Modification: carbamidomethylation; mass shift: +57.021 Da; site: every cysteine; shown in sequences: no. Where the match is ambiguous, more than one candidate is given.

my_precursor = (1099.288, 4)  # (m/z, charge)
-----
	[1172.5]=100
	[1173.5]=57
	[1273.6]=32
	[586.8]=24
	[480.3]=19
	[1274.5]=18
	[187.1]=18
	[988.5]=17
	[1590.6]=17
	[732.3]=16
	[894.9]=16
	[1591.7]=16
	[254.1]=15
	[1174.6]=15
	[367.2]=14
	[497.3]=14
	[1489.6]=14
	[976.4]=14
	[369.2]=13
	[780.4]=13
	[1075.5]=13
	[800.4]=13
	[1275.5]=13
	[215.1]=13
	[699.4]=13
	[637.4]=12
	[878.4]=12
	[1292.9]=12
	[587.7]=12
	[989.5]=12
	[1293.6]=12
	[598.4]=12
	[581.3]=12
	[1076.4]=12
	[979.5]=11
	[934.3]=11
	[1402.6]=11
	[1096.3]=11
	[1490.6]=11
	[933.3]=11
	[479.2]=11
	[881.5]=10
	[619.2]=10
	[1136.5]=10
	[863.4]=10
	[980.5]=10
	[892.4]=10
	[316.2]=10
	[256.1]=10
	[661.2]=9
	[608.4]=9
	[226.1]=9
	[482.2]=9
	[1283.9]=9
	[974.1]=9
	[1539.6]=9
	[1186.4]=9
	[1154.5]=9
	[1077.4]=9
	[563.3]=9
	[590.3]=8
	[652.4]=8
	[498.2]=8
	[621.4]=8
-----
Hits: no peptide assigned

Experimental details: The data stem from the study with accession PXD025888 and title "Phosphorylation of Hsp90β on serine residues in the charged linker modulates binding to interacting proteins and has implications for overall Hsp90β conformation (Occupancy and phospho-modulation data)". The sample originates from Homo sapiens. MS instrument: Orbitrap Fusion. Fragment masses are of low resolution, good to about 0.5 m/z.